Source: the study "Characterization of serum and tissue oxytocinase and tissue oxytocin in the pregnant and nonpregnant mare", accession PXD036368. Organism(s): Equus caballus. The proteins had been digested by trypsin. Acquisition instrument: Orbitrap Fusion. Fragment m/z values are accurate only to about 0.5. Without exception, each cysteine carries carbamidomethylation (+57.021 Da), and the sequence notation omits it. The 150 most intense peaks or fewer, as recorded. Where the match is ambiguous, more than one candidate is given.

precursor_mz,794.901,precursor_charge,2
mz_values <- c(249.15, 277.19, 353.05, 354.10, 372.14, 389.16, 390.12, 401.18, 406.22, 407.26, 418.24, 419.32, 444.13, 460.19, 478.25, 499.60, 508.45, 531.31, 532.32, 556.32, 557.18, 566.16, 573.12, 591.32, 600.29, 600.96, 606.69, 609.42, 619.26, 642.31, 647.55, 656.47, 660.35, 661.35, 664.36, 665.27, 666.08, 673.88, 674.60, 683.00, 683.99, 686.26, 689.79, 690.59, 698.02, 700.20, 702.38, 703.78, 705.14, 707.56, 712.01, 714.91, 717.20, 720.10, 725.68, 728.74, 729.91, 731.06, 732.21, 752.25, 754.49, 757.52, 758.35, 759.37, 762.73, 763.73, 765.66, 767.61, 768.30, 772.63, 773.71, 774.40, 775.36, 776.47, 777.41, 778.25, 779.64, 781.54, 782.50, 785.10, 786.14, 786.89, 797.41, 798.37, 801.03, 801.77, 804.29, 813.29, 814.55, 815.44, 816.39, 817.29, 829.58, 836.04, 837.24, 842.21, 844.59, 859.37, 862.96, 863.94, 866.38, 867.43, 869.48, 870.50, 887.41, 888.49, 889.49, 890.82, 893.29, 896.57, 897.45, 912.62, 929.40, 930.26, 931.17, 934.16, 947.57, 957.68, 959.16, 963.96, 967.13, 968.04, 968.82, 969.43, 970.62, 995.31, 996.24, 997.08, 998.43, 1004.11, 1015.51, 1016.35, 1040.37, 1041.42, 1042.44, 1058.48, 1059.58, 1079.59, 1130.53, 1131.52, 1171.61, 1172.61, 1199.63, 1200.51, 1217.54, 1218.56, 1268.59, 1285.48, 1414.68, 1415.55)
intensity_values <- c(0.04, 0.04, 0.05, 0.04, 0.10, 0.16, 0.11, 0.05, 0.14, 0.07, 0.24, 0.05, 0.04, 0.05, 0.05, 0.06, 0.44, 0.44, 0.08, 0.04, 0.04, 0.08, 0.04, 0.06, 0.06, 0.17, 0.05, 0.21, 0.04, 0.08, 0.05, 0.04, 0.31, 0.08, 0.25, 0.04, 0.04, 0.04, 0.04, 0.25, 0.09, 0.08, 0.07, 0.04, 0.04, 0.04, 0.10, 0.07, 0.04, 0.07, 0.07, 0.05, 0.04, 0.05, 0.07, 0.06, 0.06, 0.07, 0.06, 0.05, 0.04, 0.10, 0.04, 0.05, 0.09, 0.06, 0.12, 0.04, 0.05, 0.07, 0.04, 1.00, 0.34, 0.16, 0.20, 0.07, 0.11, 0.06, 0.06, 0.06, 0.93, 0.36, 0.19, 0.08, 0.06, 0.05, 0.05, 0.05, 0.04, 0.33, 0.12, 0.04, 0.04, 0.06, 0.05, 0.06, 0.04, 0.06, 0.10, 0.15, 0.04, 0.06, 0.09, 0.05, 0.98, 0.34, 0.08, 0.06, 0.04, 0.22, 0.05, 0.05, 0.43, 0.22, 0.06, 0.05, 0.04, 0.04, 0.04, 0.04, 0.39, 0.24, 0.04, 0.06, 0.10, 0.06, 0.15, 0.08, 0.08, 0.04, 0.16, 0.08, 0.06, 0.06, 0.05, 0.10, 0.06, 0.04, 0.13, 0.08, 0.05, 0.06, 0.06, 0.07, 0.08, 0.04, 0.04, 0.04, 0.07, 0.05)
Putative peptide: (pyro)-QLFSDKLNEINER (confidence 99%)
Modifications: cyclisation to pyroglutamate on the N-terminus; Chemical formula: C69H109N19O24; Intensity explained: 51%; Bonds covered: 10 of 12; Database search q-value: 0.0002; Source protein: Carbamoyl-phosphate synthase [ammonia], mitochondrial (CPS1, A0A5F5PLR6); Observed mass: 1587.787 Da
Ions assigned: 372.14 -> b3, 401.18 -> y3-17, 418.24 -> y3, 419.32 -> y3 isotope, 508.45 -> y8^2+, 531.31 -> y4, 532.32 -> y4 isotope, 556.32 -> b5-18, 609.42 -> y10^2+, 642.31 -> y5-18, 660.35 -> y5, 661.35 -> y5 isotope, 683.00 -> y11^2+, 702.38 -> b6, 774.40 -> y6, 775.36 -> y6 isotope, 786.14 -> parent-18^2+, 797.41 -> b7-18, 815.44 -> b7, 816.39 -> b7 isotope, 869.48 -> y7-18, 887.41 -> y7, 888.49 -> y7 isotope, 929.40 -> b8, 930.26 -> b8 isotope, 1015.51 -> y8, 1016.35 -> y8 isotope, 1058.48 -> b9, 1059.58 -> b9 isotope, 1130.53 -> y9, 1131.52 -> y9 isotope, 1171.61 -> b10, 1199.63 -> y10-18, 1217.54 -> y10, 1218.56 -> y10 isotope, 1268.59 -> b11-17, 1414.68 -> b12, 1415.55 -> b12 isotope